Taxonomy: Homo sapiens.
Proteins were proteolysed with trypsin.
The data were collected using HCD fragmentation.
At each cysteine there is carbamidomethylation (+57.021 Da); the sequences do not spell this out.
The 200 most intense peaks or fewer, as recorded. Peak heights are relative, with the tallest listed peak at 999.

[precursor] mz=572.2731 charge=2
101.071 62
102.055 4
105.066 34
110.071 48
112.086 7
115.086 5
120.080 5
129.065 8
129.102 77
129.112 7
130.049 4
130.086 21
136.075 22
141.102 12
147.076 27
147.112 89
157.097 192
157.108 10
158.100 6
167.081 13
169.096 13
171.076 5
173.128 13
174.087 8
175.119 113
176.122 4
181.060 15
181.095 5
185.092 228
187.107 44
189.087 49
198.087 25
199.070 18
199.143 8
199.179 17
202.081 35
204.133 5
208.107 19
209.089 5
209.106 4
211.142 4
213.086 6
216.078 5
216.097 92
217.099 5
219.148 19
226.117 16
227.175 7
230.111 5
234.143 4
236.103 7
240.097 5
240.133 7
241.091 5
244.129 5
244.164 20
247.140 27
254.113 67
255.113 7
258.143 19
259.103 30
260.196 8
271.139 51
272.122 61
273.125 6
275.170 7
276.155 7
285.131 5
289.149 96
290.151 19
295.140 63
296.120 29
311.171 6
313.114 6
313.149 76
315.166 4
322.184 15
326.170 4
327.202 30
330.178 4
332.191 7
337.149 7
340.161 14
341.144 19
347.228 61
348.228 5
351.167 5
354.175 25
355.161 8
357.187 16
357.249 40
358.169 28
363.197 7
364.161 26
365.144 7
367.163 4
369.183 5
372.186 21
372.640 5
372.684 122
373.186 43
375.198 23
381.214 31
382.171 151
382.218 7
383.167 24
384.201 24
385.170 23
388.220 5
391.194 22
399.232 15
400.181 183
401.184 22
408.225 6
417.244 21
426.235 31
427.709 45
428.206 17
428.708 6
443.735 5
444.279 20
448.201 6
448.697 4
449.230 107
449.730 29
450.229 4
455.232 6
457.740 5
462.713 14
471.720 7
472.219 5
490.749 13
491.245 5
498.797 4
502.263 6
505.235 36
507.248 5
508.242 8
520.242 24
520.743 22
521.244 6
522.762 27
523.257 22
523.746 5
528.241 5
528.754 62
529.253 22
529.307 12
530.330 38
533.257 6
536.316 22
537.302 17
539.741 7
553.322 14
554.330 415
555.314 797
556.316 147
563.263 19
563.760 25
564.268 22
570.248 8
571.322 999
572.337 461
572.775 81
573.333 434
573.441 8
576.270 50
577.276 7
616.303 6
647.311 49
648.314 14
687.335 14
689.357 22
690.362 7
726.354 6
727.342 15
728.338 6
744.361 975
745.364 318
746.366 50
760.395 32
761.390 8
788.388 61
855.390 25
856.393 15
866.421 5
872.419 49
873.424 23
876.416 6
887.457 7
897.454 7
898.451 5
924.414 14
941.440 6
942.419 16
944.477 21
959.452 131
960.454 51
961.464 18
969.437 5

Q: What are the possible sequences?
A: SPSQPAANTDR - confident

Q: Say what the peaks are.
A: 101.071 immonium Q; 112.086 immonium R-NH3; 129.112 immonium R; 141.102 int. PA-CO; 157.097 a2; 157.108 y1-H2O; 158.100 a2 iso1; 167.081 b2-H2O; 169.096 int. PA; 175.119 y1; 176.122 y1 iso1; 185.092 b2; 198.087 int. SQ-H2O; 216.097 int. SQ; 217.099 int. SQ iso1; 226.117 int. QP; 240.133 int. PAA; 244.129 a3; 254.113 b3-H2O; 272.122 b3; 273.125 b3 iso1; 295.140 int. PSQ-H2O; 313.149 int. PSQ; 354.175 int. PAAN; 358.169 int. AANT; 372.186 a4; 372.684 y7^2+; 373.186 y7^2+ iso1; 382.171 b4-H2O; 391.194 y3; 400.181 b4; 401.184 b4 iso1; 427.709 y8-H2O^2+; 471.720 y9-NH3^2+; 472.219 y9-NH3^2+ iso1; 505.235 y4; 520.242 y10-NH3^2+; 520.743 y10-NH3^2+ iso1; 521.244 y10-NH3^2+ iso2; 528.754 y10^2+; 529.253 y10^2+ iso1; 563.263 precursor-H2O^2+; 563.760 precursor-NH3^2+; 570.248 int. PAANTD; 576.270 y5; 577.276 y5 iso1; 647.311 y6; 648.314 y6 iso1; 726.354 y7-H2O; 727.342 y7-NH3; 744.361 y7; 745.364 y7 iso1; 746.366 y7 iso2; 855.390 y8-NH3; 856.393 y8-NH3 iso1; 872.419 y8; 873.424 y8 iso1; 941.440 y9-H2O; 942.419 y9-NH3; 959.452 y9; 960.454 y9 iso1; 961.464 y9 iso2

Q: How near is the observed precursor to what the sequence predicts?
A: Since the calculated m/z is 572.2731, the error works out to 0.0 ppm.

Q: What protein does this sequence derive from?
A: Microtubule-associated serine/threonine-protein kinase 4 (MAST4, O15021), residues 2357 to 2367.